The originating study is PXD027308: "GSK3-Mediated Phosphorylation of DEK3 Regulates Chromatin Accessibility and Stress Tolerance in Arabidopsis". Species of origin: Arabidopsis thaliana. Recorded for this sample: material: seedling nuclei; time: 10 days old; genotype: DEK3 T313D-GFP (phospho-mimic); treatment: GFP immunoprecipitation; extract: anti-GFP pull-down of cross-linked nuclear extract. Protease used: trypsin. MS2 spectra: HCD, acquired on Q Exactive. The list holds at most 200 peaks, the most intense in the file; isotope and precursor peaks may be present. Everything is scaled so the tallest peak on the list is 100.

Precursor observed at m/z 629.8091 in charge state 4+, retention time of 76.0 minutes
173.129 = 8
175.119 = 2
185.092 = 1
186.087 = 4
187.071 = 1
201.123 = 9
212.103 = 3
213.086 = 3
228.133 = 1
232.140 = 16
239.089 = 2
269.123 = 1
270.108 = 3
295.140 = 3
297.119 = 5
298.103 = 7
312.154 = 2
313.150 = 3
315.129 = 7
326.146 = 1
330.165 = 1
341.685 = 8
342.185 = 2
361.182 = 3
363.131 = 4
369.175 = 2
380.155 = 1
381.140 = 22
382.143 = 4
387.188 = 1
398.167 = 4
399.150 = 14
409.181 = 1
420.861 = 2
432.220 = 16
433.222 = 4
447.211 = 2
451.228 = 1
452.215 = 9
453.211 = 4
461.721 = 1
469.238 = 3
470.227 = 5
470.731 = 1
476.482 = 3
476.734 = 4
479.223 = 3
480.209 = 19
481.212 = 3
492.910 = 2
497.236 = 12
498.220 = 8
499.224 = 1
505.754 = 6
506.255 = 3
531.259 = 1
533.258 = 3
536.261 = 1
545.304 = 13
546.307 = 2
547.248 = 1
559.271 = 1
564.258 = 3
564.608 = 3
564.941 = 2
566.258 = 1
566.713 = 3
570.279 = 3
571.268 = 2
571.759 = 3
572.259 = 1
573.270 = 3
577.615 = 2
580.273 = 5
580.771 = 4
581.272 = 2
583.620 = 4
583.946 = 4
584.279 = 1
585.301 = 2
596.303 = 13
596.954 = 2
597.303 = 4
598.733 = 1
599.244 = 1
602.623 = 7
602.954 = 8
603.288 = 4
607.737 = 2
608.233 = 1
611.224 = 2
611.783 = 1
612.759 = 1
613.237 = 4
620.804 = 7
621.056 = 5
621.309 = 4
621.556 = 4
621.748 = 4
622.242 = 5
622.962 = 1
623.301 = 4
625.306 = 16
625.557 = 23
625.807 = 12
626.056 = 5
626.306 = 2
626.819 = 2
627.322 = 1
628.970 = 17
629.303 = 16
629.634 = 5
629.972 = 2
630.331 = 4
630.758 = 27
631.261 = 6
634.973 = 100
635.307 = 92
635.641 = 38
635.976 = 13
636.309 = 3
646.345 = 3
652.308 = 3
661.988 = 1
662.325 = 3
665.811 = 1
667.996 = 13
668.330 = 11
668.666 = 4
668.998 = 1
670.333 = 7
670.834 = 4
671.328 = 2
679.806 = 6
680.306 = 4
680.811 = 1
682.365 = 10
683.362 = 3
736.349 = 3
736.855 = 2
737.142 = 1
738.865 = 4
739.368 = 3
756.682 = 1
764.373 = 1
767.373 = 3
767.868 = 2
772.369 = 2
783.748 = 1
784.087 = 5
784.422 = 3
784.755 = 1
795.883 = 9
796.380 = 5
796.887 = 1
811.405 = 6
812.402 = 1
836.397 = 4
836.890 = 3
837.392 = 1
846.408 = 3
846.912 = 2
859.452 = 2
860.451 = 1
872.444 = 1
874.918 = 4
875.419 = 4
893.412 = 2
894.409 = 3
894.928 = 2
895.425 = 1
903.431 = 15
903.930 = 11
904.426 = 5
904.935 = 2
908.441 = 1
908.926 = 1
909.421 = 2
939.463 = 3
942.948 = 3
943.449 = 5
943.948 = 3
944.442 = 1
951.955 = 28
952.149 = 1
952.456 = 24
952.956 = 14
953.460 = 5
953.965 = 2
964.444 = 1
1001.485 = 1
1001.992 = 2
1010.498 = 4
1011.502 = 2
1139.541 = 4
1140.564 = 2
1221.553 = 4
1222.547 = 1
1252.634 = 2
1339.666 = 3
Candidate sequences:
1. QGETVVPGGTGGHSLEAQEHLAEGR	very strong, 99%
Calculated monoisotopic mass: 2515.2051 Da; Mass error: +0.9 ppm; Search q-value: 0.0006; Neutral mass: 2515.207 Da; Order not fixed by the main ion series: Q1-G2, T4-V5
Identified fragments: 173.13 is int. TV-CO; 175.12 is y1; 186.09 is b2; 187.07 is int. GE; 201.12 is int. TV; 212.10 is int. PGG; 232.14 is y2; 297.12 is b3-H2O; 298.10 is b3-NH3; 312.15 is int. ETV-H2O; 313.15 is int. PGGT; 315.13 is b3; 330.17 is int. ETV; 341.69 is y6 2+; 342.19 is y6 2+ iso1; 361.18 is y3; 387.19 is int. GETV; 398.17 is b4-H2O; 399.15 is b4-NH3; 432.22 is y4; 433.22 is y4 iso1; 451.23 is int. EHLA; 461.72 is y8-NH3 2+; 492.91 is y13 3+; 497.24 is b5-H2O; 498.22 is b5-NH3; 499.22 is b5-NH3 iso1; 505.75 is y9 2+; 506.26 is y9 2+ iso1; 545.30 is y5; 546.31 is y5 iso1; 564.61 is y16 3+; 564.94 is y16 3+ iso1; 570.28 is y10 2+; 580.27 is b13-H2O 2+; 580.77 is b13-H2O 2+ iso1; 581.27 is b13-H2O 2+ iso2; 583.62 is y17 3+; 596.30 is b6-H2O; 597.30 is b6-H2O iso1; 602.62 is y18 3+; 602.95 is y18 3+ iso1; 603.29 is y18 3+ iso2; 625.31 is parent-H2O 4+; 625.56 is parent-NH3 4+; 625.81 is parent-NH3 4+ iso1; 626.06 is parent-NH3 4+ iso2; 626.31 is parent-NH3 4+ iso3; 626.82 is y11 2+; 627.32 is y11 2+ iso1; 634.97 is y19 3+; 635.31 is y19 3+ iso1; 635.64 is y19 3+ iso2; 635.98 is y19 3+ iso3; 668.00 is y20 3+; 668.33 is y20 3+ iso1; 668.67 is y20 3+ iso2; 669.00 is y20 3+ iso3; 670.33 is y12 2+; 670.83 is y12 2+ iso1; 682.37 is y6; 683.36 is y6 iso1; 738.87 is y13 2+; 739.37 is y13 2+ iso1; 767.37 is y14 2+; 767.87 is y14 2+ iso1; 795.88 is y15 2+; 796.38 is y15 2+ iso1; 796.89 is y15 2+ iso2; 811.41 is y7; 812.40 is y7 iso1; 846.41 is y16 2+; 846.91 is y16 2+ iso1; 874.92 is y17 2+; 875.42 is y17 2+ iso1; 903.43 is y18 2+; 903.93 is y18 2+ iso1; 904.43 is y18 2+ iso2; 904.94 is y18 2+ iso3; 908.44 is b10-H2O; 908.93 is b19-H2O 2+; 909.42 is b19-H2O 2+ iso1; 939.46 is y8; 942.95 is y19-H2O 2+; 943.45 is y19-NH3 2+; 943.95 is y19-NH3 2+ iso1; 944.44 is y19-NH3 2+ iso2; 951.96 is y19 2+; 952.46 is y19 2+ iso1; 952.96 is y19 2+ iso2; 953.46 is y19 2+ iso3; 1001.49 is y20 2+; 1001.99 is y20 2+ iso1; 1010.50 is y9; 1011.50 is y9 iso1; 1139.54 is y10; 1252.63 is y11; 1339.67 is y12